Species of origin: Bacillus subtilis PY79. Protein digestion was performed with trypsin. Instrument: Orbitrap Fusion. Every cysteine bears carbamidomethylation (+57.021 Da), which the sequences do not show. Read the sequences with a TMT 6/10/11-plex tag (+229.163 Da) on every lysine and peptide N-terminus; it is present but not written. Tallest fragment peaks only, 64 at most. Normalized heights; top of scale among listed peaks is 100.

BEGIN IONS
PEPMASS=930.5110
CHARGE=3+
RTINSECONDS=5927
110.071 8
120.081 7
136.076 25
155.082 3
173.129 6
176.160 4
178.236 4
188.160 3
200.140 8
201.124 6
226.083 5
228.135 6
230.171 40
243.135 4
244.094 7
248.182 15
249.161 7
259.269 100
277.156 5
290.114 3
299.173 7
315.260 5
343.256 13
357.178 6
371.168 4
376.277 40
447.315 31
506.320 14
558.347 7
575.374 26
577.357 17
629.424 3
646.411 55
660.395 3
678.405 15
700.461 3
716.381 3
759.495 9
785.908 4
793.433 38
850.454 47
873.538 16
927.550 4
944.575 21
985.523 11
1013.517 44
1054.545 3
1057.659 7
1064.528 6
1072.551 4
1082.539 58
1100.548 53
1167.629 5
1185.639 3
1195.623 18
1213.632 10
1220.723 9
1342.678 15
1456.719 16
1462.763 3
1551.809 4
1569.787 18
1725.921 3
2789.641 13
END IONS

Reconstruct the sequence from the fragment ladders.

A precursor at m/z 930.5110 with charge 3+ means a neutral mass of 2788.511 Da.

y ladder (C-terminus first), start = water + proton (19.018):
y1 376.277: +357.259 = K(+229.16)
y2 447.315: +71.038 = A
y3 575.374: +128.059 = Q
y4 646.411: +71.037 = A
y5 759.495: +113.084 = L/I
y6 873.538: +114.043 = N
y7 944.575: +71.037 = A
y8 1057.659: +113.084 = L/I
y9 1220.723: +163.064 = Y
Difference between MH+ and the last y ion: 1568.80 = unidentified residues

b ions in order from the N-terminus, measured from a proton (1.007):
b1 343.256: +342.249 = L/I with the terminal +229.16
b2 506.320: +163.064 = Y
b3 577.357: +71.037 = A
b4 678.405: +101.048 = T
b5 793.433: +115.028 = D
b6 850.454: +57.021 = G
b7 1013.517: +163.063 = Y
b8 1100.548: +87.031 = S
b9 1213.632: +113.084 = L/I
b10 1342.678: +129.046 = E
b11 1456.719: +114.041 = N

Given the precursor mass, the b ion at 1456.719 and the y ion at 1220.723 break bonds that are 113.08 apart: L/I

The matching peptide is IYATDGYSLENIYLANIAQAK; 2788.505 Da is its calculated mass. Telling L from I takes more than these masses.

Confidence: 0.99
Identified fragments: 136.076 immonium Y, 173.129 int(SL-28), 200.140 int(NI-28), 201.124 int(SL), 226.083 int(EN-18), 228.135 int(NI), 230.171 cleaved tag, 243.135 int(LE), 244.094 int(EN), 249.161 int(IY-28), 277.156 int(IY), 299.173 int(LAN), 315.260 a1, 343.256 b1, 357.178 int(LEN), 376.277 y1, 447.315 y2, 506.320 b2, 558.347 y3-17, 575.374 y3, 577.357 b3, 646.411 y4, 660.395 b4-18, 678.405 b4, 759.495 y5, 793.433 b5, 850.454 b6, 873.538 y6, 927.550 y7-17, 944.575 y7, 985.523 a7, 1013.517 b7, 1057.659 y8, 1072.551 a8, 1082.539 b8-18, 1100.548 b8, 1185.639 a9, 1195.623 b9-18, 1213.632 b9, 1220.723 y9, 1342.678 b10, 1456.719 b11